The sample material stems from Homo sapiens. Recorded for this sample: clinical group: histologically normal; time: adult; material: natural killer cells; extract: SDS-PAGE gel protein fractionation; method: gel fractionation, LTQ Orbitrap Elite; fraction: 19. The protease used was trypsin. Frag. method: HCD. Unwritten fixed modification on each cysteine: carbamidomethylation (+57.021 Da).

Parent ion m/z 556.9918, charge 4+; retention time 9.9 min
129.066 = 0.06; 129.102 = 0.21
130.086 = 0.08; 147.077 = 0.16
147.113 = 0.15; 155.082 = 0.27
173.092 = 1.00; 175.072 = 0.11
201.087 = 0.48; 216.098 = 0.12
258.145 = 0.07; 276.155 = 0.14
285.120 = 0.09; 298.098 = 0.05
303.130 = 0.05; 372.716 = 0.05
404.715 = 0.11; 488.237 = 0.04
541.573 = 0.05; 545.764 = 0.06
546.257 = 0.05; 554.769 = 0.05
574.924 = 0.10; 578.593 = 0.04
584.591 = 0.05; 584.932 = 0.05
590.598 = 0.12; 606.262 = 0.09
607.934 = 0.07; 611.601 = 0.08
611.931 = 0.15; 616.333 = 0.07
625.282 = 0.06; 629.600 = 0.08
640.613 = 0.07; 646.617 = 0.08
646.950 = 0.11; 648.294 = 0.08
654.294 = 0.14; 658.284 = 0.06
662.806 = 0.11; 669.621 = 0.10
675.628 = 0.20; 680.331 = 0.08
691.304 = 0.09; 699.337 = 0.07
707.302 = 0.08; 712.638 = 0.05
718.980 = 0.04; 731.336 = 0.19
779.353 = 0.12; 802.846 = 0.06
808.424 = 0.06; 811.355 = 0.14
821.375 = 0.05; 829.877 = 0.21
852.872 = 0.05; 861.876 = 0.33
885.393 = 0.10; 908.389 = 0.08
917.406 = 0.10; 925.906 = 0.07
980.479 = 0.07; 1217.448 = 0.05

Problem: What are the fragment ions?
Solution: 147.113 y1 +K, 276.155 y2 +E, 680.331 y5 +KM[+15.9949]E, 808.424 y6 +K, 404.715 y6++, 980.479 y8 +GD, 554.769 y9++ +Q, 662.806 y11++ +SE, 731.336 y12++ +H, 811.355 y13++ +C, 861.876 y14++ +T, 574.924 y14+++, 925.906 y15++ +Q, 646.617 y16+++ +S, 675.628 y17+++ +S, 201.087 b2 +AE, 129.102 y1-H2O, 130.086 y1-NH3, 258.145 y2-H2O, 488.237 y4-CH4SO, 616.333 y5-CH4SO, 372.716 y6-CH4SO++, 545.764 y9-H2O++, 546.257 y9-NH3++, 654.294 y11-NH3++, 699.337 y12-CH4SO++, 779.353 y13-CH4SO++, 802.846 y13-NH3++, 829.877 y14-CH4SO++, 852.872 y14-H2O++, 173.092 a2, 147.077 int(SS-CO), 175.072 int(SS), 216.098 int(SQ), 285.120 int(SSQ-H2O), 298.098 int(CH), 303.130 int(SSQ), 646.950 y16+++ iso1

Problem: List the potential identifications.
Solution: AESSQTCHSEQGDKKM[+15.9949]EEK
Conf.: very strong
Next best: nothing close

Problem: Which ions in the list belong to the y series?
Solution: y1, y2, y5, y6, y8, y9, y11, y12, y13, y14, y15, y16 and y17.